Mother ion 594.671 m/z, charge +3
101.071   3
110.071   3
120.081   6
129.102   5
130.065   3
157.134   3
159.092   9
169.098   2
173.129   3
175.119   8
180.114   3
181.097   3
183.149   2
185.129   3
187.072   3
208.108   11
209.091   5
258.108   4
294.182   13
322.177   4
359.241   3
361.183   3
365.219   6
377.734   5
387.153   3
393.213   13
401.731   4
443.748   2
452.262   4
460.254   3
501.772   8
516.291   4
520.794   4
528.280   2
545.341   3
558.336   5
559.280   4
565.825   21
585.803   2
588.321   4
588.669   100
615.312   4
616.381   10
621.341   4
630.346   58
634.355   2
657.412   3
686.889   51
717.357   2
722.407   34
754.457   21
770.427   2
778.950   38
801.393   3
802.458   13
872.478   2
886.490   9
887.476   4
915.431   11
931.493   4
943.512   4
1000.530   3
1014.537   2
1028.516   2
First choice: QPLAIEVQPLRQFSR (prob. 99%)
Modifications: none | Elemental formula: C80H132N24O22 | Calculated monoisotopic mass: 1780.9948 Da | Matched intensity: 65% | Bond coverage: 8 of 14 | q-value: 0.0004 | Taxon: Akkermansia muciniphila | Measured neutral mass: 1780.991 Da
Explained peaks:
- a1, 101.071
- imm. F, 120.081
- internal LA-CO, 157.134
- y1, 175.119
- internal LA, 185.129
- b2-H2O, 208.108
- b2-NH3, 209.091
- b3-NH3, 322.177
- b4-NH3, 393.213
- y7-NH3(2+), 443.748
- y7(2+), 452.262
- y8(2+), 516.291
- y9(2+), 565.825
- precursor-H2O(3+), 588.669
- y10-H2O(2+), 621.341
- y10(2+), 630.346
- b6-H2O, 634.355
- y11(2+), 686.889
- y12(2+), 722.407
- y13(2+), 778.950
- y7-NH3, 886.490

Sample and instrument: Source species: Akkermansia muciniphila ATCC BAA-835. Conditions of this sample: strain: MucT (ATCC BAA-835); material: cells; medium: basal medium; treatment: vehicle control; time: 21 h. Protease for the digest: trypsin. Spectra were recorded on Orbitrap Exploris 480 using HCD fragmentation.